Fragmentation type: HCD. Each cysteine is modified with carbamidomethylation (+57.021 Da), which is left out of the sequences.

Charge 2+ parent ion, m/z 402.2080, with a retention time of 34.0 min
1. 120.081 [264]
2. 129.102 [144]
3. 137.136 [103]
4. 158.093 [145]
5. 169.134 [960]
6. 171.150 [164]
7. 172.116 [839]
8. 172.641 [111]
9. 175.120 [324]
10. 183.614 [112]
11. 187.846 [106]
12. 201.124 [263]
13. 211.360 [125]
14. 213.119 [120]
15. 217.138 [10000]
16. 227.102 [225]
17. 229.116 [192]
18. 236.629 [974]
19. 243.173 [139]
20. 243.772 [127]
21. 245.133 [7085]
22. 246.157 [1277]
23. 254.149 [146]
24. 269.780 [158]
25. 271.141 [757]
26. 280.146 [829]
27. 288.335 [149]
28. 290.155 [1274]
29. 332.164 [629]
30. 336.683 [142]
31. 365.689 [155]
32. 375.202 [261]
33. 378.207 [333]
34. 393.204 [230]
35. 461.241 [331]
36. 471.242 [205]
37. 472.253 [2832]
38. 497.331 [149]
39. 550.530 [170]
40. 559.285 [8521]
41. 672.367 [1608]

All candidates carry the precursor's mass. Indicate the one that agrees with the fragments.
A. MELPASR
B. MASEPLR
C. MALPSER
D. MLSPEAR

D fits best. The matched b and y ions number 3 for A, 3 for B, 3 for C and 10 for D.

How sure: high, 99%
Annotation: y1-17 = 158.093, y1 = 175.120, int LS = 201.124, a2 = 217.138, int PE = 227.102, y4^2 = 236.629, b2 = 245.133, y2 = 246.157, y5-18^2 = 271.141, y5^2 = 280.146, b3 = 332.164, y3 = 375.202, precursor-18^2 = 393.204, y4 = 472.253, y5 = 559.285, y6 = 672.367